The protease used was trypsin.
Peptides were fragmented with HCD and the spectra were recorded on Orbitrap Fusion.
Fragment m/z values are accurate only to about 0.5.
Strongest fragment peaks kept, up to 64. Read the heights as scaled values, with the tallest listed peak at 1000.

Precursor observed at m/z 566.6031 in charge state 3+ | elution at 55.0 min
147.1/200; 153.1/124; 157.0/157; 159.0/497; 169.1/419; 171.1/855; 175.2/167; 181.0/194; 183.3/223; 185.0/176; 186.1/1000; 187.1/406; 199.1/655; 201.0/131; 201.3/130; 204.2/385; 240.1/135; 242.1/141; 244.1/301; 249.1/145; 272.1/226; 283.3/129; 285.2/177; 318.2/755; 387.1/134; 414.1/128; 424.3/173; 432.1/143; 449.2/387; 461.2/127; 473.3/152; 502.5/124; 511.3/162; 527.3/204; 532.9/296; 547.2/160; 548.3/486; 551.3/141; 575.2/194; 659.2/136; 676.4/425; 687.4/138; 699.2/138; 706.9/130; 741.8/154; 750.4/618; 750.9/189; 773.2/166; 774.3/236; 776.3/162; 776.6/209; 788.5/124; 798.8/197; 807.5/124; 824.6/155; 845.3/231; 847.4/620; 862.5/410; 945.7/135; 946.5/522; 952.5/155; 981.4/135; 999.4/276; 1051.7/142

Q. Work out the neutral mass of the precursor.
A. By the relation M = (m/z − 1.00728) × 3, M is 1696.787 Da.

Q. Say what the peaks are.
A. 186.1 [y(2)-H2O], 171.1 [a(2)], 318.2 [y(3)], 199.1 [b(2)], 750.4 [y(13)^2+], 159.0 [immonium W], 548.3 [y(5)], 676.4 [y(6)], 862.5 [y(7)], 449.2 [y(4)], 204.2 [y(2)], 999.4 [y(8)], 776.6 [b(14)^2+], 147.1 [y(1)], 798.8 [y(14)^2+], 424.3 [b(5)-H2O], 706.9 [y(12)^2+]

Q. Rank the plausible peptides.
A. TPSGVEQHWQVMNGK
Certainty: near certain

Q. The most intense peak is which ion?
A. m/z: 186.1 | Ion: y(2)-H2O | Description: the last 2 residues (GK), charge 1+ after loss of water